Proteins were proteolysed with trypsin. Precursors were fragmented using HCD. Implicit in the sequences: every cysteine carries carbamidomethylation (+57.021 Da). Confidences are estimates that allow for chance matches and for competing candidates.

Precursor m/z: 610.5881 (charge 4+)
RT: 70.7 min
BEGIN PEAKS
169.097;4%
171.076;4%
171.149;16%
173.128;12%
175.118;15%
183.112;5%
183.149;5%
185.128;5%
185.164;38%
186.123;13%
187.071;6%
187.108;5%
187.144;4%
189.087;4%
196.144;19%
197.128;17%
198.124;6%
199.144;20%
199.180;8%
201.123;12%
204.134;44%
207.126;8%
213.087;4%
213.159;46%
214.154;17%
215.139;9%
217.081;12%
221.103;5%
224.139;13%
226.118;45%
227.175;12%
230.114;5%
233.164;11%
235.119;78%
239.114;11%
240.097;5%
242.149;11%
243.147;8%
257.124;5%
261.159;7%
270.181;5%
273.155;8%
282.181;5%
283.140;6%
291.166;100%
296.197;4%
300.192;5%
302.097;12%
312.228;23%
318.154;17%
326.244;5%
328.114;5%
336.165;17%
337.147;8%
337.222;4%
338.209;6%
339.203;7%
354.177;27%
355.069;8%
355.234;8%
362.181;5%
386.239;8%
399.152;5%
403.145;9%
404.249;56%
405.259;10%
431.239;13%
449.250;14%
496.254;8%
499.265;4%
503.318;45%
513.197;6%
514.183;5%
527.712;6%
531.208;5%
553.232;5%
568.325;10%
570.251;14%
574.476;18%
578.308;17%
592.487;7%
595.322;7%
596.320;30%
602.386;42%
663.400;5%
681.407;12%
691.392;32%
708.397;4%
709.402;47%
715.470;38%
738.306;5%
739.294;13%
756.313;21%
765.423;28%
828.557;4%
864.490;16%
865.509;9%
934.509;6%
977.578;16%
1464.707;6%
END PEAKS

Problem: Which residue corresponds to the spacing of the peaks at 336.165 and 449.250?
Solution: The step is 113.085; leucine or isoleucine (L/I) has residue mass 113.084 and matches it.

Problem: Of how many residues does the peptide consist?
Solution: Residue count: 22.

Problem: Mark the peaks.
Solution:
204.134,y2 +GK
291.166,y3 +S
404.249,y4 +L
503.318,y5 +V
602.386,y6 +V
715.470,y7 +L
828.557,y8 +I
235.119,b2 +PH
336.165,b3 +T
449.250,b4 +I
596.320,b5 +F
709.402,b6 +L
934.509,b8 +PQ
1464.707,b13
186.123,y2-H2O
187.108,y2-NH3
273.155,y3-H2O
386.239,y4-H2O
318.154,b3-H2O
431.239,b4-H2O
578.308,b5-H2O
691.392,b6-H2O
207.126,a2
568.325,a5
681.407,a6
171.149,int. VV-CO
173.128,int. LS-CO
183.112,int. LS-H2O
185.164,int. LV-CO
187.071,int. DA
187.144,int. TI-CO
189.087,int. TD-CO
197.128,int. TI-H2O
198.124,int. PQ-CO
199.144,int. VV
199.180,int. IL-CO
201.123,int. LS
213.159,int. LV
215.139,int. TI
217.081,int. TD
221.103,int. HT-H2O
226.118,int. PQ
227.175,int. IL
230.114,int. QT
233.164,int. IF-CO
239.114,int. HT
257.124,int. QQ
261.159,int. IF
282.181,int. VLS-H2O
300.192,int. VLS
302.097,int. DAD
312.228,int. LVV
326.244,int. ILV
339.203,int. LPQ
354.177,int. PQQ
403.145,int. TDAD
499.265,int. HTIF
570.251,int. PQQTD

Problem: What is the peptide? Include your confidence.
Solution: PHTIFLPQQTDADFILVVLSGK
How sure: confident